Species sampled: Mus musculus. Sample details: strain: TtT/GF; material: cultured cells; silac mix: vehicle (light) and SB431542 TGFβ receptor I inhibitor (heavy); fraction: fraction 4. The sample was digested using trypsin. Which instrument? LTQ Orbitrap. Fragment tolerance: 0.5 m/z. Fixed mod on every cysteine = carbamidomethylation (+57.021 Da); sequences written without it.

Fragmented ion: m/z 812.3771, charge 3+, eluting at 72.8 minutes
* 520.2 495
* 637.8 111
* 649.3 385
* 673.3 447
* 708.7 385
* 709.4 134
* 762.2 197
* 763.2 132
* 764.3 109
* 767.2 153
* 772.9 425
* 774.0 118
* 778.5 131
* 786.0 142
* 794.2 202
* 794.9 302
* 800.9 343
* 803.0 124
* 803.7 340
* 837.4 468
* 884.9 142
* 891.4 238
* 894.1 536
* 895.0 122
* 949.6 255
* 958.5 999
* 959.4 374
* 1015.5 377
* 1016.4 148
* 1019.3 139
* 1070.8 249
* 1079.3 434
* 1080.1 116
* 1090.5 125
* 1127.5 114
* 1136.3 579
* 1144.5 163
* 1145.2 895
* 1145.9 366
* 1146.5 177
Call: CRPSLPSESMEAAQELENQMK
Reliability: very strong, 99%
Error: +6.9 ppm; Bond coverage: 10 of 20; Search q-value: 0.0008; Protein match: Transmembrane protein 120A (Tmem120a, Q8C1E7); Organism: Mus musculus; Measured neutral mass: 2434.109 Da; Residues the ladder does not order: C1-E11
Peak annotations: 958.5 [b17^2] | 1145.2 [b20^2] | 894.1 [b16^2] | 520.2 [y4] | 837.4 [b15^2] | 673.3 [b12^2] | 1079.3 [b19^2] | 772.9 [b14^2] | 649.3 [y5] | 708.7 [b13^2] | 1015.5 [b18^2] | 949.6 [b17-H2O^2] | 891.4 [y7] | 762.2 [y6] | 884.9 [b16-H2O^2] | 1019.3 [y8] | 1090.5 [y9] | 1127.5 [b10-H2O] | 637.8 [b11^2]